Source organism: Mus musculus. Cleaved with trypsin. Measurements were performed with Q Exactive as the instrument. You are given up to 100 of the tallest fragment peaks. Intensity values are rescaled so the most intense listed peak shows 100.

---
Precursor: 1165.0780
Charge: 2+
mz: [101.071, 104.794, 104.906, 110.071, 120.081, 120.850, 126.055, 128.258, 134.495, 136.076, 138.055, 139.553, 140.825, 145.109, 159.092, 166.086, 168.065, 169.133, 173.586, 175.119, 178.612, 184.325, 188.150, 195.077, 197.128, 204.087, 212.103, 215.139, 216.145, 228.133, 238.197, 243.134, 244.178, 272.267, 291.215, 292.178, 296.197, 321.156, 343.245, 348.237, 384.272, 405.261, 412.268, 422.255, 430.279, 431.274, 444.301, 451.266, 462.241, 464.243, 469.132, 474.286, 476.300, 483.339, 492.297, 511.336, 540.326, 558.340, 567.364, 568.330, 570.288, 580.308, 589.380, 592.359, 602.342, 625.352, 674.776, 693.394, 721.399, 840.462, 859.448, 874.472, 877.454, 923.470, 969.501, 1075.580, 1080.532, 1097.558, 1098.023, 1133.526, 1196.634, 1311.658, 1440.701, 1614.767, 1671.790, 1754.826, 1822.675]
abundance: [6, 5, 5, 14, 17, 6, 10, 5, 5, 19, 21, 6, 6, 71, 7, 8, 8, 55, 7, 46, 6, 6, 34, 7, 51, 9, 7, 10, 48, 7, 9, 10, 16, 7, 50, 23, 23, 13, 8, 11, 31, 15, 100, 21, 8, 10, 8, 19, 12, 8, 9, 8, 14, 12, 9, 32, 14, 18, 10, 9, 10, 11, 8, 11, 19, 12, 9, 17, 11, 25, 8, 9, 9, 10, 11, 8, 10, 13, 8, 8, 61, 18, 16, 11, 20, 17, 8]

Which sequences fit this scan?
{"[iTRAQ4plex]-APVVM[Oxidation]GSSEDVQEFLEIYR": "99%"}

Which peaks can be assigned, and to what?
* 101.071 = imm Q
* 120.081 = imm F
* 136.076 = imm Y
* 145.109 = tag ion
* 169.133 = internal-PV-CO
* 175.119 = y1
* 188.150 = a1
* 197.128 = internal-PV
* 215.139 = internal-LE-CO
* 216.145 = b1
* 228.133 = internal-VQ
* 243.134 = internal-LE
* 296.197 = internal-PVV
* 321.156 = y2-NH3
* 384.272 = a3
* 412.268 = b3
* 451.266 = y3
* 483.339 = a4
* 511.336 = b4
* 580.308 = y4
* 693.394 = y5
* 840.462 = y6
* 969.501 = y7
* 1080.532 = y8-NH3
* 1097.558 = y8
* 1133.526 = b10
* 1196.634 = y9
* 1311.658 = y10
* 1440.701 = y11
* 1614.767 = y13
* 1671.790 = y14
* 1754.826 = y15-CH4SO